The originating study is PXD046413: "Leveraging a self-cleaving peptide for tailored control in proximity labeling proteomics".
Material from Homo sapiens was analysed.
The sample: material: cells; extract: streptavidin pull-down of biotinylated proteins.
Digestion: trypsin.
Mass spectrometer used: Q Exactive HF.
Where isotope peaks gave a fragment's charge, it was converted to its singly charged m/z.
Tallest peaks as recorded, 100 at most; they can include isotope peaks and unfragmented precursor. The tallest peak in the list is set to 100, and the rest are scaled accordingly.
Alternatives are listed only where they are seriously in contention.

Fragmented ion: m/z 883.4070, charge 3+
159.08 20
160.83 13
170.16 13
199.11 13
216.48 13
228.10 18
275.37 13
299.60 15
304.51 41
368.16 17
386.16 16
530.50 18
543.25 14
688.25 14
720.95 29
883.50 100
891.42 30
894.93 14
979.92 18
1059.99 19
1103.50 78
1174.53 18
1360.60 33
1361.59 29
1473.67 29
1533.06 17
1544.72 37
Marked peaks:
  891.42 y7
  1103.50 y9 +PD
  1174.53 y10 +A
  1360.60 y12 +GE
  1473.67 y13 +L
  1544.72 y14 +A
  159.08 b2 +TG
  543.25 y9-H2O²⁺
  228.10 b3-H2O
  386.16 b5-H2O
Match: TGSSAQEEASGVALGEAPDHSYESLR (90%)
Formula: C109H170N32O45; Precursor error: -0.2 ppm; Matched intensity: 42%; Bond coverage: 7 of 25; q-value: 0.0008; From protein: Delta(3,5)-Delta(2,4)-dienoyl-CoA isomerase, mitochondrial (ECH1, Q13011); Protein positions: 34-59; Protein's organism: Homo sapiens; Neutral mass: 2647.199 Da; Peptide ends: one end was not made by the enzyme